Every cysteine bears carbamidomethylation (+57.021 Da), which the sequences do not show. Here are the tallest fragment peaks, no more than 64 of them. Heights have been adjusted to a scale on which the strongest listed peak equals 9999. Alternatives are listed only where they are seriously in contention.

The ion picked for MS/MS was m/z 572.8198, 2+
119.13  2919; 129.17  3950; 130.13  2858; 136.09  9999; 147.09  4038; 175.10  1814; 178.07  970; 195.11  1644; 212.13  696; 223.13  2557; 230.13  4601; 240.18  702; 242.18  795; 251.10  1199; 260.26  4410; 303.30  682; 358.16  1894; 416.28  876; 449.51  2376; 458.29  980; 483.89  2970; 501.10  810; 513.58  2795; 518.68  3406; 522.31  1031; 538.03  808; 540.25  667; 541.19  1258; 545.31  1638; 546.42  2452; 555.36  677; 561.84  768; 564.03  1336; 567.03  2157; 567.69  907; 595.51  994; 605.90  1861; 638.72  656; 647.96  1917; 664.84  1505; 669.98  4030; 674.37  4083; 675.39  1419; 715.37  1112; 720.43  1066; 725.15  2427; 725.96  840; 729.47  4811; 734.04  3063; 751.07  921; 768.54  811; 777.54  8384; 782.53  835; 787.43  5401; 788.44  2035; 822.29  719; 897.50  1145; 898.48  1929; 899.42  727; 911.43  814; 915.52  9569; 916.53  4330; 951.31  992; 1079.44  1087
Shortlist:
- TQQLEELKR	50%
- TQQIEELKR	50%
Leucine and isoleucine cannot be told apart here.
Precursor neutral mass: 1143.625 Da
Fragment matches (best match):
119.13  2919 "none"; 129.17  3950 "none"; 130.13  2858 "none"; 136.09  9999 "none"; 147.09  4038 "none"; 175.10  1814 "y1"; 178.07  970 "none"; 195.11  1644 "none"; 212.13  696 "b2-H2O"; 223.13  2557 "none"; 230.13  4601 "b2"; 240.18  702 "none"; 242.18  795 "none"; 251.10  1199 "none"; 260.26  4410 "none"; 303.30  682 "y2"; 358.16  1894 "b3"; 416.28  876 "y3"; 449.51  2376 "none"; 458.29  980 "y7²⁺"; 483.89  2970 "none"; 501.10  810 "none"; 513.58  2795 "none"; 518.68  3406 "none"; 522.31  1031 "y8²⁺"; 538.03  808 "none"; 540.25  667 "none"; 541.19  1258 "none"; 545.31  1638 "y4"; 546.42  2452 "none"; 555.36  677 "none"; 561.84  768 "none"; 564.03  1336 "precursor-H2O²⁺"; 567.03  2157 "none"; 567.69  907 "none"; 595.51  994 "none"; 605.90  1861 "none"; 638.72  656 "none"; 647.96  1917 "none"; 664.84  1505 "none"; 669.98  4030 "none"; 674.37  4083 "y5"; 675.39  1419 "y5 M+1"; 715.37  1112 "none"; 720.43  1066 "none"; 725.15  2427 "none"; 725.96  840 "none"; 729.47  4811 "b6"; 734.04  3063 "none"; 751.07  921 "none"; 768.54  811 "none"; 777.54  8384 "none"; 782.53  835 "none"; 787.43  5401 "y6"; 788.44  2035 "y6 M+1"; 822.29  719 "none"; 897.50  1145 "y7-H2O"; 898.48  1929 "y7-NH3"; 899.42  727 "y7-NH3 M+1"; 911.43  814 "none"; 915.52  9569 "y7"; 916.53  4330 "y7 M+1"; 951.31  992 "none"; 1079.44  1087 "none"

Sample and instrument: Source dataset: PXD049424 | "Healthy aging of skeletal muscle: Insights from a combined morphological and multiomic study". This one is from Homo sapiens. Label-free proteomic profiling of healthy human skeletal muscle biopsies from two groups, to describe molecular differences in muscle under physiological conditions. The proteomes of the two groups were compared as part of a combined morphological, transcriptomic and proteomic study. The sample: material: skeletal muscle biopsy; clinical group: healthy (no neuromuscular disorder); extract: whole tissue protein lysate, tryptic digest. Proteins were cut into peptides with trypsin. Note that the data were acquired on Orbitrap Fusion Lumos with HCD fragmentation. Expect fragment mass errors of up to 0.5 m/z.